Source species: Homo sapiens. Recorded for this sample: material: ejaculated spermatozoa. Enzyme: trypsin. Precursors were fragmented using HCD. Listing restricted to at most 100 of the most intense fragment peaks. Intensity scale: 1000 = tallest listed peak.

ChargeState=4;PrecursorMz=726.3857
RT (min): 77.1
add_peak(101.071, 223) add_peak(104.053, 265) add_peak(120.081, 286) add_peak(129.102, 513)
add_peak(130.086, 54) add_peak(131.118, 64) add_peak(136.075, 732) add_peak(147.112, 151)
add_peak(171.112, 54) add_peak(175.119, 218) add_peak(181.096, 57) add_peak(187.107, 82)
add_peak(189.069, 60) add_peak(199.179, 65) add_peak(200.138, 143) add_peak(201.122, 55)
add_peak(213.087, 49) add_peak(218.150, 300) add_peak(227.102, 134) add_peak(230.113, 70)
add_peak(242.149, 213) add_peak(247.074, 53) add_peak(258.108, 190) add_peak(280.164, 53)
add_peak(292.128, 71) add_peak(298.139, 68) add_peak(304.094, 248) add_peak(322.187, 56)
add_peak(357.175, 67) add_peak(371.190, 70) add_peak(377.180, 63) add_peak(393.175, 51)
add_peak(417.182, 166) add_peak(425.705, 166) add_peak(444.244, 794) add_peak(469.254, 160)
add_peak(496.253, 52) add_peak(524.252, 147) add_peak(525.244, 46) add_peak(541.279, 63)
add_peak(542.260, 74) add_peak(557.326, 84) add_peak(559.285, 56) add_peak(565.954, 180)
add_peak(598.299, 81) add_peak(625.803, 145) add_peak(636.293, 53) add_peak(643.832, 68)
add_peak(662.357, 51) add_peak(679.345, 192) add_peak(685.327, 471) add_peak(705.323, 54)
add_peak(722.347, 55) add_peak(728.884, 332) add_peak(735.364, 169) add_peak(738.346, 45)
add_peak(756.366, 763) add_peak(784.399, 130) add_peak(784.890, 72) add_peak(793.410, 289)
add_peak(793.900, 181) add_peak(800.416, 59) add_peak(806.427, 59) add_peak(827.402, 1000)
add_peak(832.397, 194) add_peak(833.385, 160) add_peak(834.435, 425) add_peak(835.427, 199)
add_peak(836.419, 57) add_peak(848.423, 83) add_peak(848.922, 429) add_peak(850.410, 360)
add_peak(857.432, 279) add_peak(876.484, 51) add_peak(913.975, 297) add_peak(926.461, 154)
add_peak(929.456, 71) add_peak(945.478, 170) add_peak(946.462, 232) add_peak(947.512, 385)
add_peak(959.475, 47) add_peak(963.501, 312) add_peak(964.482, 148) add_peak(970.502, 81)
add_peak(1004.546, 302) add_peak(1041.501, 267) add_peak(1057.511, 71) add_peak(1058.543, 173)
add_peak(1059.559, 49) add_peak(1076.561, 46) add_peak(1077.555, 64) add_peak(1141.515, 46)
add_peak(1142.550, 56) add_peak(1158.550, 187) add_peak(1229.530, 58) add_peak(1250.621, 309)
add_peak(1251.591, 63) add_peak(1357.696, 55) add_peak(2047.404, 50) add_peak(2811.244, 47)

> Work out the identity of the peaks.
147.112 is y1 +K, 218.150 is y2 +A, 444.244 is y4 +PE, 557.326 is y5 +L, 800.416 is y7 +NE, 929.456 is y8 +E, 1057.511 is y9 +Q, 1158.550 is y10 +T, 643.832 is y11(2+) +K, 1357.696 is y12 +A, 679.345 is y12(2+), 728.884 is y13(2+) +V, 793.410 is y14(2+) +E, 857.432 is y15(2+) +Q, 913.975 is y16(2+) +L, 970.502 is y17(2+) +L, 559.285 is b5, 722.347 is b6 +Y, 850.410 is b7 +Q, 963.501 is b8 +L, 1076.561 is b9 +L, 129.102 is y1-H2O, 130.086 is y1-NH3, 200.138 is y2-H2O, 201.122 is y2-NH3, 1141.515 is y10-NH3, 784.399 is y14-H2O(2+), 784.890 is y14-NH3(2+), 848.423 is y15-H2O(2+), 848.922 is y15-NH3(2+), 541.279 is b5-H2O, 542.260 is b5-NH3, 705.323 is b6-NH3, 832.397 is b7-H2O, 833.385 is b7-NH3, 945.478 is b8-H2O, 946.462 is b8-NH3, 1059.559 is b9-NH3, 101.071 is a1, 171.112 is internal VA, 187.107 is internal VS, 227.102 is internal PE, 230.113 is internal TQ, 242.149 is internal QL, 258.108 is internal QE, 292.128 is internal YQ, 298.139 is internal PEA, 357.175 is internal QEV, 371.190 is internal LQE, 120.081 is Imm-F, 136.075 is Imm-Y

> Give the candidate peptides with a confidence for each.
QPVSFYQLLLQEVAKTQENELPEAK
Confidence in the match: 99%

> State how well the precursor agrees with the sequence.
The error is +0.4 ppm relative to the theoretical m/z of 726.3854.

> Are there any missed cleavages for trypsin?
1 missed: after K15.